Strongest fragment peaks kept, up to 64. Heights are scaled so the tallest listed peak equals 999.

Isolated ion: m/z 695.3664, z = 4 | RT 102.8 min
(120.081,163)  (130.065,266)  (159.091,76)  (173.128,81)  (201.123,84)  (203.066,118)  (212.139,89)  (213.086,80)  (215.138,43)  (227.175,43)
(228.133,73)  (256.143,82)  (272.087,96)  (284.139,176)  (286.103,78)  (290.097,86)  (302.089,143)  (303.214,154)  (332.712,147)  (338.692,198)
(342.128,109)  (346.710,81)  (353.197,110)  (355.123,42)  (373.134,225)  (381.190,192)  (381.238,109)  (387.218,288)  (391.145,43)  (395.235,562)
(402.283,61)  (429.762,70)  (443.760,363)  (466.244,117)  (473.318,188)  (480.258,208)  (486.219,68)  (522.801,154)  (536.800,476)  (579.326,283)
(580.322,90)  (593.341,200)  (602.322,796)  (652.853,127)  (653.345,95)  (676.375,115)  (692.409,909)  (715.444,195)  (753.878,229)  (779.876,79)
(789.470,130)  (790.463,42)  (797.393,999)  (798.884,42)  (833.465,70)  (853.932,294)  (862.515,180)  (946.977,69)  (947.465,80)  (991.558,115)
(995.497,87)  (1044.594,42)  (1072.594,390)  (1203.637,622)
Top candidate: LLSHQLPPWLSDSTPDEFIEAVRK
How sure: near certain, 99%
Mods: none
Chemical formula: C127H196N32O38
Backbone bonds with an ion: 16 of 23
Order not shown by the fragments: S3-Q5, D12-S13, P15-D16, I19-E20, R23-K24
Peaks accounted for: 120.081 = immonium F, 159.091 = immonium W, 173.128 = int. LS-CO, 201.123 = int. LS, 203.066 = int. SD, 213.086 = int. PD, 227.175 = b2, 256.143 = int. PW-CO, 272.087 = int. SDS-H2O, 284.139 = int. PW, 290.097 = int. SDS, 303.214 = y2, 342.128 = int. PDE, 346.710 = b6^2+, 381.190 = int. PPW, 391.145 = int. SDST, 395.235 = b7^2+, 402.283 = y3, 443.760 = b8^2+, 466.244 = int. LSHQ, 473.318 = y4, 536.800 = b9^2+, 579.326 = b5, 593.341 = b10^2+, 602.322 = y10^2+, 652.853 = y11^2+, 692.409 = b6, 715.444 = y6, 753.878 = y13^2+, 789.470 = b7, 797.393 = y14^2+, 853.932 = y15^2+, 862.515 = y7, 946.977 = y16^2+, 991.558 = y8, 995.497 = y17^2+, 1044.594 = a9, 1072.594 = b9, 1203.637 = y10

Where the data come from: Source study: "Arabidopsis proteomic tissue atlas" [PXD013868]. Sample: Arabidopsis thaliana. The sample: strain: Columbia-0; genotype: wild type. Peptides were produced with trypsin as the protease. Instrument and fragmentation method: Q Exactive HF, HCD.